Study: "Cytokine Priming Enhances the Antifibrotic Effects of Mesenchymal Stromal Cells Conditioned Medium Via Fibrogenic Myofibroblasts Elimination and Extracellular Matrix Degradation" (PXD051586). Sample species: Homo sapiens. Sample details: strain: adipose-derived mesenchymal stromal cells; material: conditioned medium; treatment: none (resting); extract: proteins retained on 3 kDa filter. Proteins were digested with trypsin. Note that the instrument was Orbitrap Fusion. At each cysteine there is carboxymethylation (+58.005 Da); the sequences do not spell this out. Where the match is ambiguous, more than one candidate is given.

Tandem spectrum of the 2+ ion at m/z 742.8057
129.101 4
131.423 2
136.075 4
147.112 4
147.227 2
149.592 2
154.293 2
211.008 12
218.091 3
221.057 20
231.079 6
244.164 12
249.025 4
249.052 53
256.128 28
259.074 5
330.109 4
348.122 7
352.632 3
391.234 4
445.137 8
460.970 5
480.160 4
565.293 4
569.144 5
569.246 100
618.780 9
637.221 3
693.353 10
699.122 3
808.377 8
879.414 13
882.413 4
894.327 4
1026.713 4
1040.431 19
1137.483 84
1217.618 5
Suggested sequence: SCVPCADQSSFPK - 0.99
Modified residues: only the fixed ones
Monoisotopic mass: 1483.5959 Da
Backbone bonds with an ion: 10 of 12
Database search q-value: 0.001
Specificity: one end was not made by the enzyme
Peak annotations:
129.101 4 y1-H2O
131.423 2 n/a
136.075 4 n/a
147.112 4 y1
147.227 2 n/a
149.592 2 n/a
154.293 2 n/a
211.008 12 n/a
218.091 3 n/a
221.057 20 a2
231.079 6 internal PC-CO
244.164 12 y2
249.025 4 n/a
249.052 53 b2
256.128 28 n/a
259.074 5 internal PC
330.109 4 b3-H2O
348.122 7 b3
352.632 3 n/a
391.234 4 y3
445.137 8 internal PCAD
460.970 5 n/a
480.160 4 n/a
565.293 4 y5
569.144 5 n/a
569.246 100 y10^2
618.780 9 y11^2
637.221 3 n/a
693.353 10 y6
699.122 3 n/a
808.377 8 y7
879.414 13 y8
882.413 4 n/a
894.327 4 n/a
1026.713 4 n/a
1040.431 19 y9
1137.483 84 y10
1217.618 5 n/a